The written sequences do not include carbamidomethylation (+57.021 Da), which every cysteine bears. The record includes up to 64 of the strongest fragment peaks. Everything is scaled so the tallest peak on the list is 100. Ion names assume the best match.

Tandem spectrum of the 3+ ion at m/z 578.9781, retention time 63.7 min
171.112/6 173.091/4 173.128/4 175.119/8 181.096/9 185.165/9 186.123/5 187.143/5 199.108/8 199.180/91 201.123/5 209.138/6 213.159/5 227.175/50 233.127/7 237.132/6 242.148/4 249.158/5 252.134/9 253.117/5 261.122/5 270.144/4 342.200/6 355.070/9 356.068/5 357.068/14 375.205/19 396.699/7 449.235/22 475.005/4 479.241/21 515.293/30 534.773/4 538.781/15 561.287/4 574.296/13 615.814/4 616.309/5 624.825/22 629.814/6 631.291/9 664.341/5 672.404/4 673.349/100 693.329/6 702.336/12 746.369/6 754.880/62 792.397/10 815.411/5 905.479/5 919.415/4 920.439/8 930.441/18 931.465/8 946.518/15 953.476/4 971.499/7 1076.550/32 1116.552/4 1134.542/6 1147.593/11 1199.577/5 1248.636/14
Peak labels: y3 +PMK (375.205) | y9 (1076.550) | y9++ (538.781) | y10 +A (1147.593) | y10++ (574.296) | y11 +T (1248.636) | y11++ (624.825) | y12++ +P (673.349) | y12+++ (449.235) | y13++ +Y (754.880) | b2 +II (227.175) | y2-NH3 (261.122) | y11-H2O++ (615.814) | y11-NH3++ (616.309) | y12-H2O++ (664.341) | y13-NH3++ (746.369) | a2 (199.180) | int PT-CO (171.112) | int TA (173.091) | int PT-H2O (181.096) | int PT (199.108) | int PTA-H2O (252.134) | int PTA (270.144)
Possible sequences: {"IIYPTAPSRPYTPMK": "90%"}
PTMs: none | Formula: C81H127N19O21S | Error: -2.9 ppm | Bonds covered: 6 of 14 | Measured neutral mass: 1733.912 Da | Residues the ladder does not order: P7-T12, P13-K15

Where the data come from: Organism(s): Cricetulus griseus. Recorded for this sample: strain: CHO-K1 (monoclonal antibody producing); material: cells; medium: SFM-II; treatment: 37 °C (no shift). Digest: trypsin. The peptide ions were fragmented by HCD; the mass spectrometer was Orbitrap Eclipse.